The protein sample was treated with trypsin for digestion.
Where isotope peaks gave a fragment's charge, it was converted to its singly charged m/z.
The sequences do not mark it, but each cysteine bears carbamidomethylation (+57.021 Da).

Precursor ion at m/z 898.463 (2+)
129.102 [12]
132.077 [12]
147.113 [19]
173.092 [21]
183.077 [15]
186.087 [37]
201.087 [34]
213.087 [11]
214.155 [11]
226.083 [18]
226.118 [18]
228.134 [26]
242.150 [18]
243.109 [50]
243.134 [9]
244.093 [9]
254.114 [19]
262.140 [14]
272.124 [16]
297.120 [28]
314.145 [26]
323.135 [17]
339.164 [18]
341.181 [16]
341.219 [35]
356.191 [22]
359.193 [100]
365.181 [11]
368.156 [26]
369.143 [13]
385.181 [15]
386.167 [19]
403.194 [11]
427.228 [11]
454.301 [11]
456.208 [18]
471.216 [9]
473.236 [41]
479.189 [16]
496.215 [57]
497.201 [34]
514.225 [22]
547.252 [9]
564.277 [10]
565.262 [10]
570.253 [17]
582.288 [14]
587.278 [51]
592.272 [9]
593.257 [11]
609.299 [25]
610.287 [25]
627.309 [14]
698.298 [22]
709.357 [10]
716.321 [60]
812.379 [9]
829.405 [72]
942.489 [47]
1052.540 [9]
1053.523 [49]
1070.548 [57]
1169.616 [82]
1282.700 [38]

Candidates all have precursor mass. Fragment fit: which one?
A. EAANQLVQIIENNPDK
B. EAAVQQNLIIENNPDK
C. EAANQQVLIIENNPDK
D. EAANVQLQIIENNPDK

Option A. The matched b and y ions number 16 for A, 12 for B, 13 for C and 12 for D.

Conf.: firm, 99%
Peak annotations: 359.193 [y3], 1169.616 [y10], 829.405 [y7], 716.321 [y6], 1070.548 [y9], 496.215 [b5-H2O], 587.278 [y5], 243.109 [int(NQ)], 1053.523 [y9-NH3], 942.489 [y8], 473.236 [y4], 1282.700 [y11], 186.087 [int(AN)], 341.219 [int(QLV)], 497.201 [b5-NH3], 201.087 [b2], 314.145 [int(ANQ)], 368.156 [b4-H2O], 228.134 [int(VQ)], 609.299 [b6-H2O], 610.287 [b6-NH3], 356.191 [int(NQL)], 514.225 [b5], 173.092 [a2], 386.167 [b4], 147.113 [y1], 254.114 [b3-H2O], 242.150 [int(QL)], 456.208 [y4-NH3], 226.083 [int(EN-H2O)], 570.253 [y5-NH3], 272.124 [b3], 341.181 [y3-H2O], 385.181 [int(AANQ)], 183.077 [b2-H2O], 627.309 [b6], 262.140 [y2], 369.143 [b4-NH3], 129.102 [y1-H2O], 454.301 [int(LVQI)], 213.087 [int(PD)], 214.155 [int(QL-CO)], 427.228 [int(ANQL)], 709.357 [b7-NH3], 1052.540 [y9-H2O], 812.379 [y7-NH3], 243.134 [int(IE)], 471.216 [int(IENN)], 244.093 [int(EN)]